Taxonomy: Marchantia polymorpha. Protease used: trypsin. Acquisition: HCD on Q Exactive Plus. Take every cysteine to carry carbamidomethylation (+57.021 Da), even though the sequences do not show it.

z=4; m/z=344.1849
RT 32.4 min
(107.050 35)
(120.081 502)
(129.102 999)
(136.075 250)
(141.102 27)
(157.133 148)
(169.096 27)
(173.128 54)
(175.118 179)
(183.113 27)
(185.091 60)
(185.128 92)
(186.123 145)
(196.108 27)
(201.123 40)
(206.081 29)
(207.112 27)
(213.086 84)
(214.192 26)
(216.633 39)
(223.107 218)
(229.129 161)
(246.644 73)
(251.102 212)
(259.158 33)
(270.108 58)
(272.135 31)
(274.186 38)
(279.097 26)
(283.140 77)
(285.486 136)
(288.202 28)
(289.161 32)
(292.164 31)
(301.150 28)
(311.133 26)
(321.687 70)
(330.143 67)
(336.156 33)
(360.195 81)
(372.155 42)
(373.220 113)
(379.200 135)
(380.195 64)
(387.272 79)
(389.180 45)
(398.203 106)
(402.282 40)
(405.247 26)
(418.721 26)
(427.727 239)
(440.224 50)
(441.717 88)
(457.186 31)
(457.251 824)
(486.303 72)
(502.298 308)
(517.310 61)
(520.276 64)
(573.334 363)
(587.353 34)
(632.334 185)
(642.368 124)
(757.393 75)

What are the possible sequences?
  DYKIPDGKPANR	0.99

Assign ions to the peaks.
[(136.075, "immonium Y"), (175.118, "y1"), (229.129, "y4(2+)"), (251.102, "a2"), (270.108, "internal PDG"), (272.135, "y2-NH3"), (279.097, "b2"), (283.140, "internal PAN"), (285.486, "y8(3+)"), (289.161, "y2"), (301.150, "internal DGK"), (321.687, "y6(2+)"), (360.195, "y3"), (379.200, "y7(2+)"), (389.180, "b3-H2O"), (398.203, "internal PDGK"), (405.247, "internal YKI"), (418.721, "y8-H2O(2+)"), (427.727, "y8(2+)"), (440.224, "y4-NH3"), (457.251, "y4"), (502.298, "internal YKIP"), (520.276, "b4"), (642.368, "y6"), (757.393, "y7")]

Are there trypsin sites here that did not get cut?
Cleavage was missed after K3, for a total of 1.